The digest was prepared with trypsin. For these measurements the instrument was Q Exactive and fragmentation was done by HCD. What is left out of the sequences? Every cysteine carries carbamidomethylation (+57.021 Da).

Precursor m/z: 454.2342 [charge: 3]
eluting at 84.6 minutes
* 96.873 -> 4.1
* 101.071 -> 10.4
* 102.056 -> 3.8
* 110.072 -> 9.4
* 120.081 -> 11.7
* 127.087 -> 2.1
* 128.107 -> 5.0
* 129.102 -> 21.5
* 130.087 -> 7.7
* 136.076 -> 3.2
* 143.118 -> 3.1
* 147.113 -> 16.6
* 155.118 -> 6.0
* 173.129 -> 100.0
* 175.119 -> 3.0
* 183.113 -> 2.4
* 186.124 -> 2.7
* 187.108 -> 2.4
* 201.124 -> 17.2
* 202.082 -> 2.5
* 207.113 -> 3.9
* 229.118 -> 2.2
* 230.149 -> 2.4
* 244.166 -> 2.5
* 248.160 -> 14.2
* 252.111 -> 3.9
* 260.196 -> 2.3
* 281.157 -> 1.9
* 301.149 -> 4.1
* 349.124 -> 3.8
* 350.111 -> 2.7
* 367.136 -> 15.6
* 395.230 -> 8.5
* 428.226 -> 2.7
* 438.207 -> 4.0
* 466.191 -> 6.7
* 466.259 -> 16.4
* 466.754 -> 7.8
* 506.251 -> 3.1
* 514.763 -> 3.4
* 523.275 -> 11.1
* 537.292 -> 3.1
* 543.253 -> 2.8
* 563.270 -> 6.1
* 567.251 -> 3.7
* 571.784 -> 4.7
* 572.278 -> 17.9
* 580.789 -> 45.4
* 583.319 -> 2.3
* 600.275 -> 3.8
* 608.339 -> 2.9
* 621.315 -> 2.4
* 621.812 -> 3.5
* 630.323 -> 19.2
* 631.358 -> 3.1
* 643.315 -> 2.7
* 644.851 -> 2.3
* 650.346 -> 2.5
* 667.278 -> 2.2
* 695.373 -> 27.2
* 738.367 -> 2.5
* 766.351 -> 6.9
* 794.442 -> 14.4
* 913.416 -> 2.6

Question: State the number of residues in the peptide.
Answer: The peptide is 12 residues long.

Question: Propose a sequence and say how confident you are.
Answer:
  TVDNHVSNVFTK | very strong

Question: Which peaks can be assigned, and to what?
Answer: 173.129 a2, 580.789 y10^2+, 695.373 y6, 129.102 y1-H2O, 630.323 y11^2+, 572.278 y10-NH3^2+, 201.124 b2, 147.113 y1, 466.259 y8^2+, 367.136 internal DNH, 794.442 y7, 248.160 y2, 120.081 Imm-F, 523.275 y9^2+, 110.072 Imm-H, 395.230 y3, 130.087 y1-NH3, 571.784 y10-H2O^2+, 301.149 internal VSN, 438.207 internal NHVS, 252.111 internal NH, 567.251 b5, 621.812 y11-NH3^2+, 514.763 y9-NH3^2+, 608.339 y5, 202.082 internal SN, 621.315 y11-H2O^2+, 230.149 y2-H2O, 183.113 b2-H2O, 187.108 internal VS

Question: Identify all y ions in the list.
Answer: y1, y2, y3, y5, y6, y7, y8, y9, y10 and y11.

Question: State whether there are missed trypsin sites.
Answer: Missed sites: 0.